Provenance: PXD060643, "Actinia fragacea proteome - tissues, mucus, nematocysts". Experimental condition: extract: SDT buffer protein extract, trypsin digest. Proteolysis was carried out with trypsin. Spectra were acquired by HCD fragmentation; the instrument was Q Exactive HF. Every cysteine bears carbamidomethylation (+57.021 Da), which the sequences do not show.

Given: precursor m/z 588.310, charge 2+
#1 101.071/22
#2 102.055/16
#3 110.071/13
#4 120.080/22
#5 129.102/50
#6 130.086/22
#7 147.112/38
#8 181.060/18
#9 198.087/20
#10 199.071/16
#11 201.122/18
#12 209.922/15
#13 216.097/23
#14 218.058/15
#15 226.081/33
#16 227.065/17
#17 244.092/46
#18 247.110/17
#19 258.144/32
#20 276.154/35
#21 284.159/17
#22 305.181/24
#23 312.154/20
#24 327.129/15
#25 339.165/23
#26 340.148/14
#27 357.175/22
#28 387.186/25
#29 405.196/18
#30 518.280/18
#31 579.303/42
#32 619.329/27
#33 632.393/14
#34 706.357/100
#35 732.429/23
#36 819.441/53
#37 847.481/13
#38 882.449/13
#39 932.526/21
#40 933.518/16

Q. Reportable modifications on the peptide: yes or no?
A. No, there is none to report.

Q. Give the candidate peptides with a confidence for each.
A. QDILSTLEEK
P(correct): 99%

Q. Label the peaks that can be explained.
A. 147.112 (y1); 276.154 (y2); 405.196 (y3); 518.280 (y4); 619.329 (y5); 706.357 (y6); 819.441 (y7); 932.526 (y8); 244.092 (b2); 357.175 (b3); 129.102 (y1-H2O); 130.086 (y1-NH3); 258.144 (y2-H2O); 387.186 (y3-H2O); 226.081 (b2-H2O); 227.065 (b2-NH3); 339.165 (b3-H2O); 340.148 (b3-NH3); 882.449 (b8-H2O); 101.071 (a1); 216.097 (a2); 579.303 (p-H2O²⁺); 201.122 (int LS); 102.055 (E immonium)

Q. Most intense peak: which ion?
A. You are looking at y6 at m/z 706.357, which corresponds to the last 6 residues (STLEEK), charge 1+.